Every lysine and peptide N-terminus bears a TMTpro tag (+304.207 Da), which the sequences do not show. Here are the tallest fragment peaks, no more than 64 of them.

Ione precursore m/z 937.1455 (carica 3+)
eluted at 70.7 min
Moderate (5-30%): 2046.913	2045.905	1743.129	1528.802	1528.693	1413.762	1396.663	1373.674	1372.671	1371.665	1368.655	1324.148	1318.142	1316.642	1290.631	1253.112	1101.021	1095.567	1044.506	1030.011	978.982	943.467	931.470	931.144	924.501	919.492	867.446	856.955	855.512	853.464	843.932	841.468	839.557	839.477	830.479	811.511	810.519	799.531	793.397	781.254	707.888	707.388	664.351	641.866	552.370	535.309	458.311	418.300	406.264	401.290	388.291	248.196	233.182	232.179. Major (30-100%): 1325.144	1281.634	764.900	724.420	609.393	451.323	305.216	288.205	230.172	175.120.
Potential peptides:
* TEEEGKMDGEGNAEDGTK [99%]
Modifications: only the fixed ones | Precursor error: +8.6 ppm | Explained intensity: 51% | Backbone bonds with an ion: 14 of 17 | Source protein: Sodium channel regulatory subunit beta-2 (Scn2b, Q56A07) | Protein positions: 198-215 | Species: Mus musculus | Neutral mass: 2808.415 Da | Residues whose order the peaks leave open: G5-K6, G9-E10, G11-N12
Peak labels: cleaved tag 305.216; b1 406.264; y1 451.323; b2 535.309; y2 552.370; y3 609.393; b6++ 641.866; b3 664.351; b7++ 707.388; b7++ 13C 707.888; y4 724.420; b8++ 764.900; b4 793.397; y5 853.464; y6 924.501; parent-H2O+++ 931.144; parent-NH3+++ 931.470; b12++ 943.467; b13++ 978.982; y8 1095.567; b15++ 1101.021; y10 1281.634; y11 1396.663; b7 1413.762; b8 1528.802

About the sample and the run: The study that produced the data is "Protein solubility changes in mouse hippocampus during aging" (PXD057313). Material from Mus musculus was analysed. Protease: trypsin. Instrument: Orbitrap Exploris 480 (fragmentation by HCD).